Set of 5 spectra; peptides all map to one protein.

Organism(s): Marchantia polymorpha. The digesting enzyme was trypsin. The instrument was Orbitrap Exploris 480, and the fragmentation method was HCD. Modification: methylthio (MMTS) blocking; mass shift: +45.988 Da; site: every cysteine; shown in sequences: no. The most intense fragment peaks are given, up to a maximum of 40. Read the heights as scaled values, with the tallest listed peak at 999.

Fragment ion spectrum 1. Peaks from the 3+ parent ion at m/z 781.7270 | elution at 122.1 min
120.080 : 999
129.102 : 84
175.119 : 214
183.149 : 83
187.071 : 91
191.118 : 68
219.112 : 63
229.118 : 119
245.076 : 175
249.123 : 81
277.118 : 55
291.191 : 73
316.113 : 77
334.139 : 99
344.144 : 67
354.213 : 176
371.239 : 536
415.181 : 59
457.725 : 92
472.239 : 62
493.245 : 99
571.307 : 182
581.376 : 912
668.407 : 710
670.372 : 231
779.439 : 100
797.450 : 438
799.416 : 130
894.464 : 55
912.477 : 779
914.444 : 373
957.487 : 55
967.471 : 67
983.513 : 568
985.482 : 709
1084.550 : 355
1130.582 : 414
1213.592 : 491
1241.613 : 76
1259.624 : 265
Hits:
1. KIDDVVEDAVEFADESPLPVR (very high, 99%)
Explained peaks:
120.080 : 999 [imm F]
129.102 : 84 [unassigned]
175.119 : 214 [y1]
183.149 : 83 [unassigned]
187.071 : 91 [int(DA)]
191.118 : 68 [int(FA-CO)]
219.112 : 63 [int(FA)]
229.118 : 119 [int(ID)]
245.076 : 175 [int(ED)]
249.123 : 81 [int(EF-CO)]
277.118 : 55 [int(EF)]
291.191 : 73 [y5++]
316.113 : 77 [int(EDA)]
334.139 : 99 [int(FAD)]
344.144 : 67 [int(IDD)]
354.213 : 176 [y3-NH3]
371.239 : 536 [y3]
415.181 : 59 [int(VEDA)]
457.725 : 92 [b8++]
472.239 : 62 [b4]
493.245 : 99 [b9++]
571.307 : 182 [b5]
581.376 : 912 [y5]
668.407 : 710 [y6]
670.372 : 231 [b6]
779.439 : 100 [y7-H2O]
797.450 : 438 [y7]
799.416 : 130 [b7]
894.464 : 55 [y8-H2O]
912.477 : 779 [y8]
914.444 : 373 [b8]
957.487 : 55 [a9]
967.471 : 67 [b9-H2O]
983.513 : 568 [y9]
985.482 : 709 [b9]
1084.550 : 355 [b10]
1130.582 : 414 [y10]
1213.592 : 491 [b11]
1241.613 : 76 [y11-H2O]
1259.624 : 265 [y11]

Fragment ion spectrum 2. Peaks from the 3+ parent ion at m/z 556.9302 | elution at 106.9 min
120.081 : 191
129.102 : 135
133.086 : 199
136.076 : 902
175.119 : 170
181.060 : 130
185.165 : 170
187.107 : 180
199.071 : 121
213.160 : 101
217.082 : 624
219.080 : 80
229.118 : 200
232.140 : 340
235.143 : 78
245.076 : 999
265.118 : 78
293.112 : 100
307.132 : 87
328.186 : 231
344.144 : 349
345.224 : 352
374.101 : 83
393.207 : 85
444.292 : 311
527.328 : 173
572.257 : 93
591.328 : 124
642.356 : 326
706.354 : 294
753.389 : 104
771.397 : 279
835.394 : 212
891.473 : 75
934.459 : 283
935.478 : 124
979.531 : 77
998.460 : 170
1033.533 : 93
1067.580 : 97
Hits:
1. DEVLDVYEDM(+15.99)VLGR (very high, 99%)
Explained peaks:
120.081 : 191 [unassigned]
129.102 : 135 [unassigned]
133.086 : 199 [unassigned]
136.076 : 902 [imm Y]
175.119 : 170 [y1]
181.060 : 130 [unassigned]
185.165 : 170 [int(VL-CO)]
187.107 : 180 [unassigned]
199.071 : 121 [unassigned]
213.160 : 101 [int(VL)]
217.082 : 624 [a2]
219.080 : 80 [unassigned]
229.118 : 200 [int(EV)]
232.140 : 340 [y2]
235.143 : 78 [unassigned]
245.076 : 999 [b2]
265.118 : 78 [int(YE-CO)]
293.112 : 100 [int(YE)]
307.132 : 87 [unassigned]
328.186 : 231 [int(VLD)]
344.144 : 349 [b3]
345.224 : 352 [y3]
374.101 : 83 [unassigned]
393.207 : 85 [unassigned]
444.292 : 311 [y4]
527.328 : 173 [y5-CH4SO]
572.257 : 93 [b5]
591.328 : 124 [y5]
642.356 : 326 [y6-CH4SO]
706.354 : 294 [y6]
753.389 : 104 [unassigned]
771.397 : 279 [y7-CH4SO]
835.394 : 212 [y7]
891.473 : 75 [unassigned]
934.459 : 283 [y8-CH4SO]
935.478 : 124 [unassigned]
979.531 : 77 [unassigned]
998.460 : 170 [y8]
1033.533 : 93 [y9-CH4SO]
1067.580 : 97 [unassigned]

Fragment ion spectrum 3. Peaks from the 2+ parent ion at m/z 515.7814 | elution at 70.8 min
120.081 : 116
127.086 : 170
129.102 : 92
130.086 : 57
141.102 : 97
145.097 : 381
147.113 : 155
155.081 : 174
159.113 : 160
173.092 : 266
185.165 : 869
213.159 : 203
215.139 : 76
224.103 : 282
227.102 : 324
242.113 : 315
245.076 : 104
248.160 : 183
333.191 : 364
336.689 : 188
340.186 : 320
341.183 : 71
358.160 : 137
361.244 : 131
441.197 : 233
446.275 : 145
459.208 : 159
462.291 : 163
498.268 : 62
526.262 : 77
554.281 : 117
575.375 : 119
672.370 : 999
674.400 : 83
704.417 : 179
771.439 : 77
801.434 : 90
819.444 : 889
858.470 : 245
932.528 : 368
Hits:
1. ATSVPEIWK (very high, 99%)
Explained peaks:
120.081 : 116 [unassigned]
127.086 : 170 [unassigned]
129.102 : 92 [y1-H2O]
130.086 : 57 [y1-NH3]
141.102 : 97 [unassigned]
145.097 : 381 [a2]
147.113 : 155 [y1]
155.081 : 174 [b2-H2O]
159.113 : 160 [unassigned]
173.092 : 266 [b2]
185.165 : 869 [unassigned]
213.159 : 203 [unassigned]
215.139 : 76 [unassigned]
224.103 : 282 [unassigned]
227.102 : 324 [unassigned]
242.113 : 315 [b3-H2O]
245.076 : 104 [unassigned]
248.160 : 183 [unassigned]
333.191 : 364 [y2]
336.689 : 188 [y5++]
340.186 : 320 [int(PEI)]
341.183 : 71 [b4-H2O]
358.160 : 137 [unassigned]
361.244 : 131 [unassigned]
441.197 : 233 [unassigned]
446.275 : 145 [y3]
459.208 : 159 [unassigned]
462.291 : 163 [unassigned]
498.268 : 62 [unassigned]
526.262 : 77 [int(PEIW)]
554.281 : 117 [unassigned]
575.375 : 119 [unassigned]
672.370 : 999 [y5]
674.400 : 83 [unassigned]
704.417 : 179 [unassigned]
771.439 : 77 [y6]
801.434 : 90 [unassigned]
819.444 : 889 [unassigned]
858.470 : 245 [y7]
932.528 : 368 [unassigned]
Likely co-fragmented peptide: VLDELTLTK (2+), giving b2 213.159, y2 248.160, y3 361.244, y4 462.291, y5 575.375, y6 704.417, y7 819.444, y8 932.528

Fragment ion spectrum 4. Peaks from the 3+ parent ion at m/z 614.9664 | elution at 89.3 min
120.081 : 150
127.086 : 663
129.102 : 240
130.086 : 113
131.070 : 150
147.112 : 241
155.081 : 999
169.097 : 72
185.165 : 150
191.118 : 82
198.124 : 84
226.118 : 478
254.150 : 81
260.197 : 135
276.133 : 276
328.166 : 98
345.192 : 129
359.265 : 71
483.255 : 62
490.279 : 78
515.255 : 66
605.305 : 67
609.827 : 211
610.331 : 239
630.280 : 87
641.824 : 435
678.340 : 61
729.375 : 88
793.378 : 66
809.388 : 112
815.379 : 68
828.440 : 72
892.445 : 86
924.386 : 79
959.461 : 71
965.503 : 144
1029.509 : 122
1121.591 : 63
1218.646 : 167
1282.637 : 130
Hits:
1. GPAFGMPGVHVDGM(+15.99)DVLK (very high, 99%)
Explained peaks:
120.081 : 150 [imm F]
127.086 : 663 [a2]
129.102 : 240 [y1-H2O]
130.086 : 113 [y1-NH3]
131.070 : 150 [unassigned]
147.112 : 241 [y1]
155.081 : 999 [b2]
169.097 : 72 [int(PA)]
185.165 : 150 [unassigned]
191.118 : 82 [unassigned]
198.124 : 84 [a3]
226.118 : 478 [b3]
254.150 : 81 [int(PGV)]
260.197 : 135 [y2]
276.133 : 276 [int(AFG)]
328.166 : 98 [unassigned]
345.192 : 129 [unassigned]
359.265 : 71 [y3]
483.255 : 62 [y9-CH4SO++]
490.279 : 78 [int(PGVHV)]
515.255 : 66 [y9++]
605.305 : 67 [int(PGVHVD)]
609.827 : 211 [y12-CH4SO++]
610.331 : 239 [y12-CH4SO++ M+1]
630.280 : 87 [unassigned]
641.824 : 435 [y12++]
678.340 : 61 [y6]
729.375 : 88 [y7-CH4SO]
793.378 : 66 [y7]
809.388 : 112 [y15++]
815.379 : 68 [unassigned]
828.440 : 72 [y8-CH4SO]
892.445 : 86 [y8]
924.386 : 79 [unassigned]
959.461 : 71 [unassigned]
965.503 : 144 [y9-CH4SO]
1029.509 : 122 [y9]
1121.591 : 63 [y11-CH4SO]
1218.646 : 167 [y12-CH4SO]
1282.637 : 130 [y12]

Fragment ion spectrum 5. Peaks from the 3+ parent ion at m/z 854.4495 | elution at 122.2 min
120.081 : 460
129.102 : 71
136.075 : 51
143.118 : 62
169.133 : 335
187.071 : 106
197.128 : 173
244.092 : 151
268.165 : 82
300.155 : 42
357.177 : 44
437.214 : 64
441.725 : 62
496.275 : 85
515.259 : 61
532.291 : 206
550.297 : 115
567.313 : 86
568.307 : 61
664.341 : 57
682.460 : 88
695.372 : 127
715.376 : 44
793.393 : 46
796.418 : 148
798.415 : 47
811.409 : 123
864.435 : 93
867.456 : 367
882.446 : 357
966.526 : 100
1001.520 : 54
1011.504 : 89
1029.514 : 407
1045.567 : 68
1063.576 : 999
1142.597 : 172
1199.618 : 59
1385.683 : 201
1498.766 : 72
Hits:
1. EHGLLGGFAFIGEGIPVATGAAFTTK (very high, 99%)
Explained peaks:
120.081 : 460 [imm F]
129.102 : 71 [y1-H2O]
136.075 : 51 [unassigned]
143.118 : 62 [unassigned]
169.133 : 335 [int(PV-CO)]
187.071 : 106 [int(GE)]
197.128 : 173 [int(PV)]
244.092 : 151 [int(GEG)]
268.165 : 82 [int(GIP)]
300.155 : 42 [int(IGE)]
357.177 : 44 [int(IGEG)]
437.214 : 64 [b4]
441.725 : 62 [b9++]
496.275 : 85 [y4]
515.259 : 61 [b10++]
532.291 : 206 [y11++]
550.297 : 115 [b5]
567.313 : 86 [y5]
568.307 : 61 [unassigned]
664.341 : 57 [b7]
682.460 : 88 [unassigned]
695.372 : 127 [y7]
715.376 : 44 [unassigned]
793.393 : 46 [b8-H2O]
796.418 : 148 [y8]
798.415 : 47 [b16++]
811.409 : 123 [b8]
864.435 : 93 [b9-H2O]
867.456 : 367 [y9]
882.446 : 357 [b9]
966.526 : 100 [y10]
1001.520 : 54 [a10]
1011.504 : 89 [b10-H2O]
1029.514 : 407 [b10]
1045.567 : 68 [y11-H2O]
1063.576 : 999 [y11]
1142.597 : 172 [b11]
1199.618 : 59 [b12]
1385.683 : 201 [b14]
1498.766 : 72 [b15]

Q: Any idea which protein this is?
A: Pyruvate dehydrogenase E1 component subunit alpha (AXG93_1052s1020, A0A176VU04).

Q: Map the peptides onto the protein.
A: DEVLDVYEDMVLGR (88-101), EHGLLGGFAFIGEGIPVATGAAFTTK (188-213), ATSVPEIWK (274-282), GPAFGMPGVHVDGMDVLK (284-301), KIDDVVEDAVEFADESPLPVR (379-399).

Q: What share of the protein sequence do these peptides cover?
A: 20% of the protein: 88 of 435 residues.